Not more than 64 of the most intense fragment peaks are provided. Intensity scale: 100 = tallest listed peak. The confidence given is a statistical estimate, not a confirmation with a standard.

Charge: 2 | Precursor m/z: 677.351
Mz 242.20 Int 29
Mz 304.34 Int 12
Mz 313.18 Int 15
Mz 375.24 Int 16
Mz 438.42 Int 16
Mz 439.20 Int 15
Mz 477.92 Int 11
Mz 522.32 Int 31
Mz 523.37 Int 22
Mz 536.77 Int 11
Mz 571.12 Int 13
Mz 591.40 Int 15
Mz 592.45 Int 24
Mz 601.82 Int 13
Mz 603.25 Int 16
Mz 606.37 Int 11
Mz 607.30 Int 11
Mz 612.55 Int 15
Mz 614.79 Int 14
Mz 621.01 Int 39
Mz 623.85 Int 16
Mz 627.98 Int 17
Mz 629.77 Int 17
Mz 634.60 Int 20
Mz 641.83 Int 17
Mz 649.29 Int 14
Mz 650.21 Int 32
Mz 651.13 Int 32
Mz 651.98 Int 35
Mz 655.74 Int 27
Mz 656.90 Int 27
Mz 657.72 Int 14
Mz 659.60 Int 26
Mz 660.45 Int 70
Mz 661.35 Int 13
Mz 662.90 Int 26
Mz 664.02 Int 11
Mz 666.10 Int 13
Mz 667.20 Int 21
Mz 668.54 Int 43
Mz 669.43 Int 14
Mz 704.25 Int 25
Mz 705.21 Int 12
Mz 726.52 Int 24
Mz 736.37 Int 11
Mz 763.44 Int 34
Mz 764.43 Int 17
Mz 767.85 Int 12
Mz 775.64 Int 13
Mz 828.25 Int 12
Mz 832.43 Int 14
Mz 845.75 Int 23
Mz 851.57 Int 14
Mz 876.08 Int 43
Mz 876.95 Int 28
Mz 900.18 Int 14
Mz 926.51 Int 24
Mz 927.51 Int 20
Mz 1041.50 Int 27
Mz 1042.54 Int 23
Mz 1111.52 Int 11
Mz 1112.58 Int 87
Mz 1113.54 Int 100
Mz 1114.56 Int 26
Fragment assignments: y9 = 1112.58 | prec-H2O^2 = 668.54 | y10^2 = 621.01 | y6 = 763.44 | y5 = 650.21 | y4 = 522.32 | b2 = 242.20 | y8 = 1041.50 | y7 = 926.51 | y6 13C = 764.43 | y3 = 375.24 | b5 = 591.40 | b3 = 313.18 | b7 = 832.43 | y2 = 304.34
Peptide call: IQADYLQFAER
Probability correct: 99%
Modifications: none
Molecular formula: C61H92N16O19
Monoisotopic mass: 1352.6725 Da
Cleavages seen: 9 of 10
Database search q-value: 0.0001
Measured neutral mass: 1352.687 Da

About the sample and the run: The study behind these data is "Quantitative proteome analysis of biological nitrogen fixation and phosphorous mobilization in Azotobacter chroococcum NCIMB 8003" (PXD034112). Label-free quantitative proteomics of the free-living diazotroph Azotobacter chroococcum grown under nitrogen-fixing (diazotrophic) and/or phosphorus-mobilizing conditions. Cells were sampled at matched growth and consumption rates to compare proteome changes between conditions. The dataset was later reanalysed to test how statistical methods affect functional enrichment. The sample: organism: Azotobacter chroococcum; strain: NCIMB 8003; material: cells. Enzyme used for proteolysis: trypsin. MS instrument: Orbitrap Fusion | fragmentation: CID. Fragment masses are of low resolution, good to about 0.5 m/z.